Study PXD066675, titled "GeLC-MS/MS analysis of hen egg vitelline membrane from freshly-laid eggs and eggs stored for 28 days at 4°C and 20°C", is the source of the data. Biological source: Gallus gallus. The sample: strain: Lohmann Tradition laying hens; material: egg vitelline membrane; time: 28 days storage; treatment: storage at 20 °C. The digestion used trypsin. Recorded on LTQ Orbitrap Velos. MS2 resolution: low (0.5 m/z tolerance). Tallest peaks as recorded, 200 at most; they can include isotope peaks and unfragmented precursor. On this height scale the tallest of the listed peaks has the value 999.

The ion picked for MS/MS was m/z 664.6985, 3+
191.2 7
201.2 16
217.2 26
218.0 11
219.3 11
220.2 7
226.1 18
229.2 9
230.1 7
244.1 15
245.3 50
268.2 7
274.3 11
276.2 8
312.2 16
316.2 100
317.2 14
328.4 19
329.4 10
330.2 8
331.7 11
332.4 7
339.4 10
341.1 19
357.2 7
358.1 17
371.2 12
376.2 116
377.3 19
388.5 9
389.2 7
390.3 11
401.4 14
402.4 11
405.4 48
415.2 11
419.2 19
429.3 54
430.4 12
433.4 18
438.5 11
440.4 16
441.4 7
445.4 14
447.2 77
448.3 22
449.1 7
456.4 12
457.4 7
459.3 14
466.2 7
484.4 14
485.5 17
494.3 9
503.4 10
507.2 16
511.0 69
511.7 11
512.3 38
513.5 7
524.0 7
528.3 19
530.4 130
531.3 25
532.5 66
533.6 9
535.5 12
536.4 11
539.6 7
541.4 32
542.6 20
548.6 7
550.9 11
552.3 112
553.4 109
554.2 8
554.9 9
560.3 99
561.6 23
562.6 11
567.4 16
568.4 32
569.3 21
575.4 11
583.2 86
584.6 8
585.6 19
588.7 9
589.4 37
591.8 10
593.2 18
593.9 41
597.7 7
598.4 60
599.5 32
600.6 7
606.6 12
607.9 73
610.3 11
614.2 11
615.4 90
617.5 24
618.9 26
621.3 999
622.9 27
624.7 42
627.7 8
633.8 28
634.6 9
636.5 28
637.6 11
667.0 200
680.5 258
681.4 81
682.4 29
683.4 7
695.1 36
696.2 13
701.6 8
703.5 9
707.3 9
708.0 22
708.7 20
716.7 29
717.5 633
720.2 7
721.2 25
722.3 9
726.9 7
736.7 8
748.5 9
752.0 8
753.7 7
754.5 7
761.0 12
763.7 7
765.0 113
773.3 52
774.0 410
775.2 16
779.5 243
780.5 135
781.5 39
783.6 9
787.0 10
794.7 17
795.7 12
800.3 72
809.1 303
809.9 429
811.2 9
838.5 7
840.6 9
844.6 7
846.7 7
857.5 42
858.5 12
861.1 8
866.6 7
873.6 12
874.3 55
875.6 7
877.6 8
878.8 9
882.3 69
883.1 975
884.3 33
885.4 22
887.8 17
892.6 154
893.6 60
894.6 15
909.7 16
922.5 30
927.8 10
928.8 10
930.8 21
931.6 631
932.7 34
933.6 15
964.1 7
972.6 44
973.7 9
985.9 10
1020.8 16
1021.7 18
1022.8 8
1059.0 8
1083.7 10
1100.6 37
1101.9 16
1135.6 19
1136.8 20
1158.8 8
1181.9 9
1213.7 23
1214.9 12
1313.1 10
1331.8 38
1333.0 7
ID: MPFALTPVDKLVQFMVR
Confidence: 0.99
Modified residues: none
Error: +0.0 ppm
Intensity explained: 33%
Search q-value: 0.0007
Peak annotations:
  552.3 y(4)
  680.5 y(5)
  779.5 y(6)
  892.6 y(7)
  511.0 y(8)++
  568.4 y(9)++
  1331.8 y(11)
  809.1 y(14)++
  621.3 y(16)+++
  376.2 b(3)
  447.2 b(4)
  560.3 b(5)
  857.5 b(8)
  972.6 b(9)
  1100.6 b(10)
  1213.7 b(11)
  721.2 b(13)++
  598.4 b(11)-H2O++
  615.4 y(16)-H2O+++ or y(16)-NH3+++
  377.3 b(3) M+1
  448.3 b(4) M+1
  681.4 y(5) M+1
  780.5 y(6) M+1
  858.5 b(8) M+1
  893.6 y(7) M+1
  973.7 b(9) M+1
  1333.0 y(11) M+1